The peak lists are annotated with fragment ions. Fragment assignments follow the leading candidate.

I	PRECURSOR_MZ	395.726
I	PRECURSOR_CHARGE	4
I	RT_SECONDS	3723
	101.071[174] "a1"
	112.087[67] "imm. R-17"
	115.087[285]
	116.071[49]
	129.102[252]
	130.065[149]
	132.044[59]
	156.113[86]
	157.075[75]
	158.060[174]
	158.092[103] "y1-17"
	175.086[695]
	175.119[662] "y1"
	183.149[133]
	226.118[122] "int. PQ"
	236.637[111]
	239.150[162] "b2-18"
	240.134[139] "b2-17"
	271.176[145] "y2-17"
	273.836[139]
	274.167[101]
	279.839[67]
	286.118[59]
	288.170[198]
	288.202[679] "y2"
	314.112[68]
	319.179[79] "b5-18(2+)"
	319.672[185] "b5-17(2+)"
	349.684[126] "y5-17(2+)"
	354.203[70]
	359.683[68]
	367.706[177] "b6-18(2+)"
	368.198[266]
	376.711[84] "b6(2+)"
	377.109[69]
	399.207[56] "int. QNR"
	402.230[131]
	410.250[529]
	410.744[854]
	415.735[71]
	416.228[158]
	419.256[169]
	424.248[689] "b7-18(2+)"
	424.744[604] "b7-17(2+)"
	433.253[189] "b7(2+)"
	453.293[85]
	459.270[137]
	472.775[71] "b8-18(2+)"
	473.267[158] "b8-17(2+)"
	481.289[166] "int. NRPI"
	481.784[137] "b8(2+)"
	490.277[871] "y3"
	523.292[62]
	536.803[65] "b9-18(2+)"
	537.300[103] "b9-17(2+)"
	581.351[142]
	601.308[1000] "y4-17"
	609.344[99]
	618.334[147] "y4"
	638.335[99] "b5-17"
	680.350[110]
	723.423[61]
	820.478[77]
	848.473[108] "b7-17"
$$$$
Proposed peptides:
  QKQNRPIPQW[Oxidation]IR [fairly confident, 90%]
Modifications: oxidation on W10 | Molecular formula: C70H114N24O18 | Theoretical neutral mass: 1578.8743 Da | Matched intensity: 56% | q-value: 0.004 | Order taken from the database: Q1-P6

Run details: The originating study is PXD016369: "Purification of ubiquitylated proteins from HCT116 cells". The sample comes from Homo sapiens. Experimental condition: strain: HCT116; material: cells; health: colon carcinoma; treatment: untreated; dose: 0 M; time: 0 min; extract: di-Gly peptide enrichment of TUBE-captured ubiquitylated proteins. Proteolysis: trypsin. The spectra were recorded on Q Exactive.